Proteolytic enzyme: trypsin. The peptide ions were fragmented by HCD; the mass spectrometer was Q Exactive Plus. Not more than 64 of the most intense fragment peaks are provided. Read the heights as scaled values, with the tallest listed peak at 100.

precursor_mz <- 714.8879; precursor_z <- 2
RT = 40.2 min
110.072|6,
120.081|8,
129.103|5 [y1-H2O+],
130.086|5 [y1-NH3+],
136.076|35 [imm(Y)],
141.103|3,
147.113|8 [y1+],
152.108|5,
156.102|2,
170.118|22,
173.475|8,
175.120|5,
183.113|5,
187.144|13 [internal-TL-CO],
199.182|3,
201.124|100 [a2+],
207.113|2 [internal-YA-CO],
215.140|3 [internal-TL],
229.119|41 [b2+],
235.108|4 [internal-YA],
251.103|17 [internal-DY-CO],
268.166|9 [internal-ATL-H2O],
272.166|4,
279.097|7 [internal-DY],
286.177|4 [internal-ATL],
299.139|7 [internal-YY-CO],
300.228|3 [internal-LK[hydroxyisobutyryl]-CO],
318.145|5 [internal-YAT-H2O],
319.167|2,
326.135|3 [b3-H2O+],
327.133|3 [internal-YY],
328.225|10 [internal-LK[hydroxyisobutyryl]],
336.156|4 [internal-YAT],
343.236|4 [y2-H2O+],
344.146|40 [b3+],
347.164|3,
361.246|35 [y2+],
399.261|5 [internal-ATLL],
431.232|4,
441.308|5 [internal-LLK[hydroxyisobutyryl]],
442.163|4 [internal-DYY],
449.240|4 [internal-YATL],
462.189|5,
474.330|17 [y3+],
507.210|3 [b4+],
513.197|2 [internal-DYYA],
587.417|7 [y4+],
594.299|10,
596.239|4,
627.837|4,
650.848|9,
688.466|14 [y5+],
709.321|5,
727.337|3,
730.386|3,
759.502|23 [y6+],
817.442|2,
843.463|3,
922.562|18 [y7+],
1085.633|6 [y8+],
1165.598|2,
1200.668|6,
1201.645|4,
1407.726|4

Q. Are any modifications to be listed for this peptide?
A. Yes. Mods: hydroxyisobutyrylation on K10.

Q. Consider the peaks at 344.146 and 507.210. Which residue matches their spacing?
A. For a gap of 163.064, the match is tyrosine (Y), with residue mass 163.063.

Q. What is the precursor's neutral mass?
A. 1427.761 Da [(m/z − 1.00728) × 2].

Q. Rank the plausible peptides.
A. DLDYYATLLK[hydroxyisobutyryl]K
Confidence in the match: probable, 90%

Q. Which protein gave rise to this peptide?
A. AP-1 complex subunit beta-1 (Ap1b1, O35643), residues 273 to 283.

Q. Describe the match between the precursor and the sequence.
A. The deviation from the calculated m/z of 714.8847 is +4.5 ppm.

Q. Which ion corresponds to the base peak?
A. The ion observed at m/z 201.124 is a2+. It represents the first 2 residues (DL), charge 1+, minus CO.

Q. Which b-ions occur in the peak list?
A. b2, b3 and b4.